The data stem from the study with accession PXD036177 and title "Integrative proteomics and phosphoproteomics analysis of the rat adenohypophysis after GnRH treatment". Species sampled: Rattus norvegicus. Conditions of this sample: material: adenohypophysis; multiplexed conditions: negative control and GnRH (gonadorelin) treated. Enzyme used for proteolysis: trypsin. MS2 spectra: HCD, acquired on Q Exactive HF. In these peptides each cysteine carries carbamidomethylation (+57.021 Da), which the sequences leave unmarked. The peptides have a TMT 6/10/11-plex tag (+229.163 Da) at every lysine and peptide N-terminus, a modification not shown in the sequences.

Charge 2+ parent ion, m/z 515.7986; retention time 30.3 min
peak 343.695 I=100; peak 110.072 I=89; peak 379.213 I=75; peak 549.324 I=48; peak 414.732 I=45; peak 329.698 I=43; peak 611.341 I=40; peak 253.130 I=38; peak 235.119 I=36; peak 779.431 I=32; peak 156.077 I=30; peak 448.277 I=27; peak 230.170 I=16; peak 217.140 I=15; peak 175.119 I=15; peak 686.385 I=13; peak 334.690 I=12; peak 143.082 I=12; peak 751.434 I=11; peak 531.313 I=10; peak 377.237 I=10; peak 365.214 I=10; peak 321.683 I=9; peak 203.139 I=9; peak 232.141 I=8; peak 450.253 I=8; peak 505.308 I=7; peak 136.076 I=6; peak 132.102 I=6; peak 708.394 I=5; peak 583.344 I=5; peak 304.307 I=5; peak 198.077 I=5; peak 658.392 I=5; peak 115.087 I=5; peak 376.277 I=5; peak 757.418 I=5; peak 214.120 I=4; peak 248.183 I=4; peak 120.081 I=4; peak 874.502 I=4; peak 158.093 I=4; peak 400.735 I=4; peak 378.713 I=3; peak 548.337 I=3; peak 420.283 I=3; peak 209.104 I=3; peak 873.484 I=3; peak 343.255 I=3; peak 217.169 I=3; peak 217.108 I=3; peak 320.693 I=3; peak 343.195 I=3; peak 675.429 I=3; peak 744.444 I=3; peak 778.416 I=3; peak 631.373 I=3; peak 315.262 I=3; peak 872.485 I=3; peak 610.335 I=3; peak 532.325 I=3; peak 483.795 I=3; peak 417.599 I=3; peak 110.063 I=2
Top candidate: FATHAAAL [firm, 99%]
Molecular formula: C45[13C]4H76N11[15N]O12 | Monoisotopic mass: 1029.5810 Da | Error: +1.6 ppm | Protein's organism: Rattus norvegicus | Peptide ends: one end was not made by the enzyme | Stretches of unproven order: none
Annotation: 132.102 -> y1 | 203.139 -> y2 | 377.237 -> b1 | 448.277 -> b2 | 549.324 -> b3 | 686.385 -> b4 | 343.695 -> b4^2 | 757.418 -> b5 | 379.213 -> b5^2 | 414.732 -> b6^2 | 450.253 -> b7^2 | 531.313 -> b3-H2O | 334.690 -> b4-H2O^2 | 420.283 -> a2 | 658.392 -> a4 | 115.087 -> internal AA-CO | 143.082 -> internal AA | 209.104 -> internal HA | 214.120 -> internal AAA | 110.072 -> H immonium | 120.081 -> F immonium | 230.170 -> intact tag